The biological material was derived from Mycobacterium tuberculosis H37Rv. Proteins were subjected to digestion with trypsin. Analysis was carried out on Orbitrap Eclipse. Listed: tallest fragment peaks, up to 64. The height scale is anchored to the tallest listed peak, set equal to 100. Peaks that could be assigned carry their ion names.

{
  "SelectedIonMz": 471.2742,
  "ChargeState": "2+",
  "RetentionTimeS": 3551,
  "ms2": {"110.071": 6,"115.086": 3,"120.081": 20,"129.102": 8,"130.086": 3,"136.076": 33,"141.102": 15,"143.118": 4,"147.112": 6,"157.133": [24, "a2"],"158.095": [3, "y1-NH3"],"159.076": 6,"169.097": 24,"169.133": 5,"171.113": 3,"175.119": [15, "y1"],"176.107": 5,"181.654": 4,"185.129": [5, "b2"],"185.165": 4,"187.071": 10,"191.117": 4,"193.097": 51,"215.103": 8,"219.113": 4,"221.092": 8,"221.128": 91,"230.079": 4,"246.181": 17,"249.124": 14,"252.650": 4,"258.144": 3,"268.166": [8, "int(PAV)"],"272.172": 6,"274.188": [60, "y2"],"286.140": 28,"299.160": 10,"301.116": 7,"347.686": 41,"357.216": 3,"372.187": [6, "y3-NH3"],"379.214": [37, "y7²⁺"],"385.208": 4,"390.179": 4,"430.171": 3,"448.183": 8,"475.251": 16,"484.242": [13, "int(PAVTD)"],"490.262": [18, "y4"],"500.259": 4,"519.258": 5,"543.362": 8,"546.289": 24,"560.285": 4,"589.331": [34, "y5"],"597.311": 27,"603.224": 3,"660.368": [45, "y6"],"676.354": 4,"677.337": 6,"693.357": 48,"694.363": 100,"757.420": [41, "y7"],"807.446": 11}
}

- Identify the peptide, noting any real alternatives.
  ALPAVTDVR (0.99)
Probable second peptide in the scan: GYVDAVIPPSHTR [z=3] - 221.092 -> b2, 500.259 -> y4, 597.311 -> y5, 694.363 -> y6, 807.446 -> y7